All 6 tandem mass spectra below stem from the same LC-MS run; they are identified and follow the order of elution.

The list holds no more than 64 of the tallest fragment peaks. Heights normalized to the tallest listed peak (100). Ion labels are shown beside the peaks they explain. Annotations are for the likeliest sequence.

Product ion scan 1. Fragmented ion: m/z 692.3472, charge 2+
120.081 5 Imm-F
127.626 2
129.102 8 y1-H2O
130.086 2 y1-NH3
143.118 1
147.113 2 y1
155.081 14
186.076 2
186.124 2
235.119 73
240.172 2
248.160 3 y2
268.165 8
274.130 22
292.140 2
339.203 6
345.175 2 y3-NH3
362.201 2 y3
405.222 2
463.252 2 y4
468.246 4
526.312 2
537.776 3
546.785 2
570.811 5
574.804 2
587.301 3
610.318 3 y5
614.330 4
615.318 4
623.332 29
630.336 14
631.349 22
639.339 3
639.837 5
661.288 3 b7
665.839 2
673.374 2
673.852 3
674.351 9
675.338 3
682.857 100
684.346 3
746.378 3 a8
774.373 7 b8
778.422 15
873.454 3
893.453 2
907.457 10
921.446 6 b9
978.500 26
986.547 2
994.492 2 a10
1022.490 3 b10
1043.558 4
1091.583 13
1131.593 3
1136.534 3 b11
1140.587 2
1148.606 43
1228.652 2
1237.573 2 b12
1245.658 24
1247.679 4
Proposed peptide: SRGSESGIFTNTK (confidence 90%)

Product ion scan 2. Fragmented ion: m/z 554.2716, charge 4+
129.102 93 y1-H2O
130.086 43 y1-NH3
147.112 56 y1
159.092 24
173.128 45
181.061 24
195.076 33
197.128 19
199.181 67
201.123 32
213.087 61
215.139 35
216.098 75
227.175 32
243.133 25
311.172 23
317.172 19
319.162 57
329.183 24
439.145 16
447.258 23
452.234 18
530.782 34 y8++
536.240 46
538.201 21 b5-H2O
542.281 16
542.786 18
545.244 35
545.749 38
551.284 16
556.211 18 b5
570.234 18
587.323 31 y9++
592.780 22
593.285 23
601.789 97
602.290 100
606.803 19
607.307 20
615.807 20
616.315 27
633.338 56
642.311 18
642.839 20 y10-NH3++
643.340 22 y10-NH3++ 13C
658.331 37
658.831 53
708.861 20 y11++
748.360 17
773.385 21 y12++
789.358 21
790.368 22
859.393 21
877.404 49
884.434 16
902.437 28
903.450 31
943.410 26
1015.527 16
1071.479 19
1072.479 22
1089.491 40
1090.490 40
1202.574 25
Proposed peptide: EMHGTLEDQLSHLRQYEK (confidence 90%)

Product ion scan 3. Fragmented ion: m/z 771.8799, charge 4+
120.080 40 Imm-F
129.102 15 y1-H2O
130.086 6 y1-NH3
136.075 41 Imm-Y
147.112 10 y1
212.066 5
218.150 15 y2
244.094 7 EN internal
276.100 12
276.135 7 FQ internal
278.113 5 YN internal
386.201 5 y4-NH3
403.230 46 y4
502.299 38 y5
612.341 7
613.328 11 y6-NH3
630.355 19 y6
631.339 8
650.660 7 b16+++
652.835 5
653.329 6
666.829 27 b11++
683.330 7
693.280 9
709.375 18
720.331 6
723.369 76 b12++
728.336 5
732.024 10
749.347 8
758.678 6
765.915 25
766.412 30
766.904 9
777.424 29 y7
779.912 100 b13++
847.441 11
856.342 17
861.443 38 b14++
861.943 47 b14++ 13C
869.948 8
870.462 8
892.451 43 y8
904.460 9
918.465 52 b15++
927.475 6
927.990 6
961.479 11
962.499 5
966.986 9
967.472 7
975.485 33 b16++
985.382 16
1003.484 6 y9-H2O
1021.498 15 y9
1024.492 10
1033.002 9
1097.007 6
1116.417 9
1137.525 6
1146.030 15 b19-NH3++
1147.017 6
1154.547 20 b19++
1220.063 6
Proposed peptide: C(cam)FIRTSRPENAIIYNNNEDFQVGQAK (confidence 99%)

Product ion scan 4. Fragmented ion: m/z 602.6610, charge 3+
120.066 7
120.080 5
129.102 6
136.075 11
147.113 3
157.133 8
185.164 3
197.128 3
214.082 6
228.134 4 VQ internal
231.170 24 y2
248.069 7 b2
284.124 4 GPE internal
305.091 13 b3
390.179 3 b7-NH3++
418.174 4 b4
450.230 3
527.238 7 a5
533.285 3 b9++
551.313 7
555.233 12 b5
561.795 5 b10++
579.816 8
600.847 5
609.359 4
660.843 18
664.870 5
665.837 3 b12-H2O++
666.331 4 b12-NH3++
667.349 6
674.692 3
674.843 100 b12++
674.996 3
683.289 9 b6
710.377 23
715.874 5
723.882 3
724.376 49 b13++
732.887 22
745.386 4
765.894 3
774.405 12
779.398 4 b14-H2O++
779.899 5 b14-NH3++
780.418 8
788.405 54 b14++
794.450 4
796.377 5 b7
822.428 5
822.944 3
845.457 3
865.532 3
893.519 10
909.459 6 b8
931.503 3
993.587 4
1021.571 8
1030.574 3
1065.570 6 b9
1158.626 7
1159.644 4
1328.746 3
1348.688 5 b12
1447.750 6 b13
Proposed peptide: SC(cam)GLHQLLRGPEVQLV (confidence 99%)

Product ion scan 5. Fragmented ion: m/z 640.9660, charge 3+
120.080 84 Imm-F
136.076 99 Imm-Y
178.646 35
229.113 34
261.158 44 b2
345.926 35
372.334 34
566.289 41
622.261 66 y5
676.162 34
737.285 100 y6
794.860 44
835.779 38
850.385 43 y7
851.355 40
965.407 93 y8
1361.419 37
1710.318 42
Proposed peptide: FLAYYQAVDLDEC(cam)ASR (confidence 90%)

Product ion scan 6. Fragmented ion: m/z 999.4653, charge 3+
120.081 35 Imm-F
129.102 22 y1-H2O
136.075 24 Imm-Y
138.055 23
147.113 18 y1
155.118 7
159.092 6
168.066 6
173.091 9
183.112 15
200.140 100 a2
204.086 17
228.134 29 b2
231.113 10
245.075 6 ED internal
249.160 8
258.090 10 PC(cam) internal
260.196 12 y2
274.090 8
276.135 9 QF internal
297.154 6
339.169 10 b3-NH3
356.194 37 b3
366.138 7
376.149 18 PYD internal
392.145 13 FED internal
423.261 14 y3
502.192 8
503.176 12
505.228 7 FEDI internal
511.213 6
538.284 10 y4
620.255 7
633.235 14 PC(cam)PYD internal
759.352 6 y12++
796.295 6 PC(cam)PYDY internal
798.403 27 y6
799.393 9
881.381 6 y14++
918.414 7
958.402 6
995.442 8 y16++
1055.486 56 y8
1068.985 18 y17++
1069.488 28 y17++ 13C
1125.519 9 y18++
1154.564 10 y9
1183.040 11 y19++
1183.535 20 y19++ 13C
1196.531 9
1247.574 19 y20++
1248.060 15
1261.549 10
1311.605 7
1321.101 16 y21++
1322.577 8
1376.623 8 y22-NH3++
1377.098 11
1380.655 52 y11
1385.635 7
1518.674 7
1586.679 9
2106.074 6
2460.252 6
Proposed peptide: NLQFEDIFDIEDHPEVPC(cam)PYDYIK (confidence 99%)

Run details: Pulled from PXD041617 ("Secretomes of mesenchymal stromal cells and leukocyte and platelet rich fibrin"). Organism: Homo sapiens. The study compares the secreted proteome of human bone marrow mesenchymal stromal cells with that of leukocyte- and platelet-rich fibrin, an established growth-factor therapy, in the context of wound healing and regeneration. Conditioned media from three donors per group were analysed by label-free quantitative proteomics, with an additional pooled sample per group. The sample: material: L-PRF conditioned medium; extract: conditioned medium, 3 kDa ultrafiltration. enzyme=trypsin. Precursors were fragmented using HCD; instrument: LTQ Orbitrap Elite.